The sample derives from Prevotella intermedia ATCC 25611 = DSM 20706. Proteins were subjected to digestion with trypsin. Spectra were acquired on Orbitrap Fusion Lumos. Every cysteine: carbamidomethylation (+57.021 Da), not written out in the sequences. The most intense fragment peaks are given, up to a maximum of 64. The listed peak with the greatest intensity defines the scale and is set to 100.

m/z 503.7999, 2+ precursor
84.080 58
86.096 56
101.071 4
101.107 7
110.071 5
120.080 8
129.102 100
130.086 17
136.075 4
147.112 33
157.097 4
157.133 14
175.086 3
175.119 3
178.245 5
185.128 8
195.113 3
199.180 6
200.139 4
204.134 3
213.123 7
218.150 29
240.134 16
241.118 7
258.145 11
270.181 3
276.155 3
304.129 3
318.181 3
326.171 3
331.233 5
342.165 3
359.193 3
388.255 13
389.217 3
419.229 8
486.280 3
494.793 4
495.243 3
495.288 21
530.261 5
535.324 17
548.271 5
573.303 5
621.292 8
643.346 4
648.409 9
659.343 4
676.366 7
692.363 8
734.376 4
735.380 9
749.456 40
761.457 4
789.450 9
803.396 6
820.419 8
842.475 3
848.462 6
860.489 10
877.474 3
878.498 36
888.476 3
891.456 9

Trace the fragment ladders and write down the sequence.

The uncharged mass of the precursor at m/z 503.7999 (2+) is 1005.585 Da.

y ladder as read from the C-terminus, with water plus a proton (19.018) as the base:
y1 147.112: +128.094 = K
y2 218.150: +71.038 = A
y3 331.233: +113.083 = L/I
y4 388.255: +57.022 = G
y5 535.324: +147.069 = F
y6 648.409: +113.085 = L/I
y7 749.456: +101.047 = T
y8 878.498: +129.042 = E
From the end of the y ladder to the whole peptide (MH+): 128.09 = K

b series (read from the N-terminus; start 1.007, a proton):
b2 258.145: +257.138 = a gap (could be E + K, or R + T, in either order)
b3 359.193: +101.048 = T
b ion 676.366: +317.173 = a gap that this step does not resolve
b ion 789.450: +113.084 = L/I
b ion 860.489: +71.039 = A
Whole peptide (MH+, less water) minus the last b ion: 128.09 = K

For the matched peptide, KETIFGIAK, the calculated mass is 1005.586 Da. Telling L from I takes more than these masses.

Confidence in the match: very strong, 99%
Interpreted peaks: 84.080 [Imm-K-17]; 86.096 [Imm-L/I]; 101.107 [a1]; 120.080 [Imm-F]; 129.102 [y1-18]; 130.086 [y1-17]; 147.112 [y1]; 157.133 [int(IA-28)]; 185.128 [int(IA)]; 200.139 [y2-18]; 218.150 [y2]; 240.134 [b2-18]; 241.118 [b2-17]; 258.145 [b2]; 318.181 [int(IFG)]; 331.233 [y3]; 342.165 [b3-17]; 359.193 [b3]; 388.255 [y4]; 389.217 [int(FGIA)]; 419.229 [int(TIFG)]; 494.793 [p-18^2+]; 495.288 [p-17^2+]; 535.324 [y5]; 648.409 [y6]; 659.343 [b6-17]; 676.366 [b6]; 749.456 [y7]; 761.457 [a7]; 789.450 [b7]; 842.475 [b8-18]; 860.489 [b8]; 878.498 [y8]